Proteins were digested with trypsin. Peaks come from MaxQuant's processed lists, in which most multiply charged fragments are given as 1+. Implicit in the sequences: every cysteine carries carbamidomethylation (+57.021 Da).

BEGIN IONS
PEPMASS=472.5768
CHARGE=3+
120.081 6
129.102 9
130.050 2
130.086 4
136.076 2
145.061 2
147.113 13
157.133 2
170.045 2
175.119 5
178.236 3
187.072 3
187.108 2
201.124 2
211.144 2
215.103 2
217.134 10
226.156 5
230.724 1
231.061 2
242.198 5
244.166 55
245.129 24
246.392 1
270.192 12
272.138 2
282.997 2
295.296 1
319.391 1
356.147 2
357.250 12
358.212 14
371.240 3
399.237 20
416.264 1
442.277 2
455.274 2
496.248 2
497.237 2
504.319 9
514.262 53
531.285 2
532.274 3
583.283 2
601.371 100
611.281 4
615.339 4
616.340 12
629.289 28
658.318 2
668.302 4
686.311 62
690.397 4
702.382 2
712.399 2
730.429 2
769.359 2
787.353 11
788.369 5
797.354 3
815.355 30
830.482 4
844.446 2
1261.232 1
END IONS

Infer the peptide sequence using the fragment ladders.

The precursor sits at m/z 472.5768 with charge 3+, so the neutral mass is 1414.709 Da.

y series, C-terminal end first, starting from the mass of water plus a proton (19.018):
y1 147.113: +128.095 = K
y2 244.166: +97.053 = P
y3 357.250: +113.084 = L/I
y4 504.319: +147.069 = F
y5 601.371: +97.052 = P
Delta (MH+ - last y): 814.34 = an unassigned stretch

b series read N-terminus first; origin at a proton (1.007):
b2 270.192: +269.185 = a gap that fits L/I + R (order open)
b3 399.237: +129.045 = E
b4 514.262: +115.025 = D
b5 629.289: +115.027 = maybe D
b6 686.311: +57.022 = G
b7 815.355: +129.044 = E

Combined: [269.185 Da]ED[115.027 Da]GEPFLPK. These steps give only the mass of each gap. Read L as L or I.

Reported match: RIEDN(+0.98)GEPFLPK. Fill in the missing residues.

Gap 269.185 -> RI (269.185)
Gap 115.027 -> N(+0.98) (115.027)
Its calculated mass is 1414.709 Da, and the precursor gives 1414.709.

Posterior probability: 99%
Marked peaks: 601.371 -> y5, 686.311 -> b6, 244.166 -> y2, 514.262 -> b4, 815.355 -> b7, 629.289 -> b5, 245.129 -> int. PF, 399.237 -> b3, 358.212 -> int. PFL, 147.113 -> y1, 270.192 -> b2, 357.250 -> y3, 217.134 -> int. PF-CO, 129.102 -> y1-H2O, 504.319 -> y4, 120.081 -> immonium F, 242.198 -> a2, 226.156 -> y2-H2O, 668.302 -> b6-H2O, 130.086 -> y1-NH3, 611.281 -> b5-H2O, 187.072 -> int. GE, 371.240 -> a3, 497.237 -> b4-NH3, 712.399 -> y6-H2O, 211.144 -> int. LP, 658.318 -> a6, 231.061 -> int. DN(+0.98), 496.248 -> b4-H2O